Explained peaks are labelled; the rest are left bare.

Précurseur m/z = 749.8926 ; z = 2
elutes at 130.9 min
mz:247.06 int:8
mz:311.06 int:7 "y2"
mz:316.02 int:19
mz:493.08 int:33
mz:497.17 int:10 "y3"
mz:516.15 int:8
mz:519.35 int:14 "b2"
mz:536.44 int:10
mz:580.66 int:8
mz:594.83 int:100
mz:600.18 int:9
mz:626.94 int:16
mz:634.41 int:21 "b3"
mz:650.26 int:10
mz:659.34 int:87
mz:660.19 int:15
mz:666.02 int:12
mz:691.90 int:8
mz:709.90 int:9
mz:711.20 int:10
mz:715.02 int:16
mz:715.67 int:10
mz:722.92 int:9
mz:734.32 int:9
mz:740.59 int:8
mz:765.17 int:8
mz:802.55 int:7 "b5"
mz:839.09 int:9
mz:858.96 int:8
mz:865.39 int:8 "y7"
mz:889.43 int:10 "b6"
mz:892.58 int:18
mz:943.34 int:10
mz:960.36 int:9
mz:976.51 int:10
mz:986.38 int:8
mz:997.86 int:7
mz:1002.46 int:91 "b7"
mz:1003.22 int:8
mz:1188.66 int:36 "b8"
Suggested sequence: [+304.2071]-TIDPASLWEY
Probability correct: 0.99
Calculated monoisotopic mass: 1497.7676 Da | Mass error: +2.0 ppm | Matched intensity: 29% | Bond coverage: 6 of 9 | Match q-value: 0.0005 | Organism: Mus musculus | Observed mass: 1497.771 Da | Specificity: one end was not made by the enzyme | Order not shown by the fragments: T1-I2, P4-A5, E9-Y10

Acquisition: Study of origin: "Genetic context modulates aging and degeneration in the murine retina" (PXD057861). The sample is from Mus musculus. Recorded for this sample: material: retina; mixed conditions: nine mouse strains at 4, 12 and 18 months, both sexes, plus pooled carrier channel. Proteins were proteolysed with trypsin. For these measurements the instrument was Orbitrap Eclipse and fragmentation was done by CID. Fragment masses are of low resolution, good to about 0.5 m/z.